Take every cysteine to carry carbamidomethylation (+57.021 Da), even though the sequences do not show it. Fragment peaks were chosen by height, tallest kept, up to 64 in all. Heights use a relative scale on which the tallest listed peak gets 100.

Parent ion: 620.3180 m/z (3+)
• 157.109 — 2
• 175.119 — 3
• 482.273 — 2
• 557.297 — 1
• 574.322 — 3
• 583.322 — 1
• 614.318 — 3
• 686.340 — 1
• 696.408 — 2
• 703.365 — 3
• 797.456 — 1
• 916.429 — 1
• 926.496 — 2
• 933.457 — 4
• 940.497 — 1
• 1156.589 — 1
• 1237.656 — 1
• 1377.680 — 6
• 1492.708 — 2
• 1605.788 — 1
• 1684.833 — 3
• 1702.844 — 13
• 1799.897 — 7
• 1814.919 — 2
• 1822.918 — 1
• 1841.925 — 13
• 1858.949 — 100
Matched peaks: y1 +R 175.119 | y4 +GWR 574.322 | y5 +E 703.365 | y7 +TE 933.457 | y11 1377.680 | y12 +D 1492.708 | y13 +I 1605.788 | y14 +P 1702.844 | b4 482.273 | b5 +T 583.322 | b6 +L 696.408 | b7 +T 797.456 | b8 +E 926.496 | b10 +TE 1156.589 | b14 1684.833 | y1-18 157.109 | y4-17 557.297 | y5-17 686.340 | y7-17 916.429 | prec-18^3 614.318 | prec 1858.949
Best candidate: RPIDTLTETEEGWRR (high, 99%)
Precursor error: -0.6 ppm
Intensity explained: 85%
Cleavages seen: 11 of 14
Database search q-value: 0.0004
From protein: Probable phosphoglycerate mutase GpmB (gpmB, A0A7H8U952)
Species: Enterobacter cloacae
Order not fixed by the main ion series: T9-E10, G12-R14

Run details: Species: Enterobacter cloacae. Sample details: strain: ATCC 23355; material: cell lysate; extract: streptavidin enrichment of click-labelled proteins. Digestion protease: trypsin. Data acquired on Q Exactive Plus. Multiply charged fragments may be listed at their singly charged m/z, since the data were charge-deconvoluted.